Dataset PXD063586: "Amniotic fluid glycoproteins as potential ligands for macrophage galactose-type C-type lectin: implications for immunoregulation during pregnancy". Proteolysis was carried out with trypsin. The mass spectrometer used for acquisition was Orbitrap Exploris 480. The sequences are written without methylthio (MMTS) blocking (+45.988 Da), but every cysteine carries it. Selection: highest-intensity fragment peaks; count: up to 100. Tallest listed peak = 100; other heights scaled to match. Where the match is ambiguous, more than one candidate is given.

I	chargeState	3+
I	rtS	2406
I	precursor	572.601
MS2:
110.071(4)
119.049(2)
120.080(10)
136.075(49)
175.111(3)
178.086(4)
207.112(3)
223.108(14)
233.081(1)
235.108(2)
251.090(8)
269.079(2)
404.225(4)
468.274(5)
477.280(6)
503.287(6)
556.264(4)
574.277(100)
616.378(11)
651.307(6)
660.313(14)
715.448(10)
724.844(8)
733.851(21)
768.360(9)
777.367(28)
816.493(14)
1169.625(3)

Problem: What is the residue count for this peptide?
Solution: Residue count: 14.

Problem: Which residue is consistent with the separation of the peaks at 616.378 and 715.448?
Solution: The spacing of 99.070 matches valine (V), whose residue mass is 99.068.

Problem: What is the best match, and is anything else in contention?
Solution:
#1 YSFCTDHTVLVQTR | 99%

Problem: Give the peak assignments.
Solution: 110.07 (H immonium), 120.08 (F immonium), 136.08 (Y immonium), 207.11 (int(SF-CO)), 223.11 (a2), 235.11 (int(SF)), 404.23 (y3), 468.27 (y8-H2O^2), 477.28 (y8^2), 616.38 (y5), 651.31 (y11-NH3^2), 715.45 (y6), 816.49 (y7), 1169.63 (y10)

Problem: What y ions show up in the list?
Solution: y3, y5, y6, y7, y8 and y10.

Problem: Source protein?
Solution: Fibronectin (FN1, P02751), residues 398 to 411.